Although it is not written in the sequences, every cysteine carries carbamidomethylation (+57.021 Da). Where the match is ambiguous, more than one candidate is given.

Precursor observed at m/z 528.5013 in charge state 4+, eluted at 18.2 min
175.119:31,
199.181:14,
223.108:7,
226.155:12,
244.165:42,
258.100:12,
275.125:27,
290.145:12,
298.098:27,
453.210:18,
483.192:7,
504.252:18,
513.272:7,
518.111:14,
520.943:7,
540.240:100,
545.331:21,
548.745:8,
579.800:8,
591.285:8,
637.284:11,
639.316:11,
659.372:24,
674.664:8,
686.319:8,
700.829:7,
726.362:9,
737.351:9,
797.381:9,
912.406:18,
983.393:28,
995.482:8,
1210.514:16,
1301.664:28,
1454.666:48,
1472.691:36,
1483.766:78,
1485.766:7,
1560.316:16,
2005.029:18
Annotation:
ion	m/z
y2-H2O	226.155
y2	244.165
b2	298.098
b8-H2O++	483.192
y5	545.331
b9++	548.745
y6	659.372
b8	983.393
b10	1210.514
Candidate: CHPKEDESLNNQNSLTPK (90%)
PTMs: only the fixed ones; Chemical formula: C86H139N27O33S; Matched intensity: 23%; Observed mass: 2109.976 Da

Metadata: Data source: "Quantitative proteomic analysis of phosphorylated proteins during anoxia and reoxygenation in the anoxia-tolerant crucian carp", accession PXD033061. Taxon: Carassius carassius. Sample conditions: material: brain; extract: phosphopeptides (TiO2 enrichment). Proteins were proteolysed with trypsin. Data acquired on Q Exactive.